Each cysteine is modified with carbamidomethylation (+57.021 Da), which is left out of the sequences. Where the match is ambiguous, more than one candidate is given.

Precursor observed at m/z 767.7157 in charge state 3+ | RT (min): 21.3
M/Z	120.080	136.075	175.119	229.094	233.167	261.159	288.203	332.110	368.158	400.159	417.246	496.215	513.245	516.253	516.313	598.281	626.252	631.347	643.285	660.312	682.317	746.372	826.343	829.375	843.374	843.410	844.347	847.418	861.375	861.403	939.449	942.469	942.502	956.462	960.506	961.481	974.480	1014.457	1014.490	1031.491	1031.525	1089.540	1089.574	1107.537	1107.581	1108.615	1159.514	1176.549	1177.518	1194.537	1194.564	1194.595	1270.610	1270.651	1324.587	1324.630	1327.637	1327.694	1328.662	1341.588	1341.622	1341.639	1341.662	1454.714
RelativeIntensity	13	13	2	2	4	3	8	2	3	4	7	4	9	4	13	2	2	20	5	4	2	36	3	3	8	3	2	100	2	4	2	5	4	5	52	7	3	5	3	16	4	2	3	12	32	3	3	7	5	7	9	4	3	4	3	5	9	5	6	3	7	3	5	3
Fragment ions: 120.080: imm F; 136.075: imm Y; 175.119: y1; 229.094: b2; 233.167: internal LF-CO; 261.159: internal LF; 288.203: y2; 332.110: internal TDD; 400.159: b4; 417.246: y3; 496.215: b5-NH3; 513.245: b5; 516.313: y4; 631.347: y5; 643.285: b6-NH3; 660.312: b6; 746.372: y6; 843.374: b9-H2O; 844.347: b9-NH3; 847.418: y7; 861.375: b9; 942.469: y17-H2O++; 942.502: y8-H2O; 956.462: b10-H2O; 960.506: y8; 974.480: b10; 1014.457: b11-NH3; 1031.491: b11; 1089.574: y9-H2O; 1107.581: y9; 1176.549: b12-H2O; 1177.518: b12-NH3; 1194.564: b12; 1270.651: y10; 1324.587: b13-NH3; 1327.637: y11; 1341.622: b13; 1454.714: b14
Sequence: NNGNLFGGSIGYFLTDDVELR
Conf.: very high, 99%
Elemental formula: C102H153N27O34; Precursor mass error: +7.8 ppm; Explained intensity: 81%; Cleavages seen: 16 of 20; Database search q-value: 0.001; Measured neutral mass: 2300.125 Da; Order taken from the database: G3-N4, G7-S9

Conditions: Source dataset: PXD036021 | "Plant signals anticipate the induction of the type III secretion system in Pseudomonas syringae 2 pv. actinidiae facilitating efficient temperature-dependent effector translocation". Organism: Pseudomonas syringae. Enzyme used for proteolysis: trypsin. Spectra were acquired on TripleTOF 5600.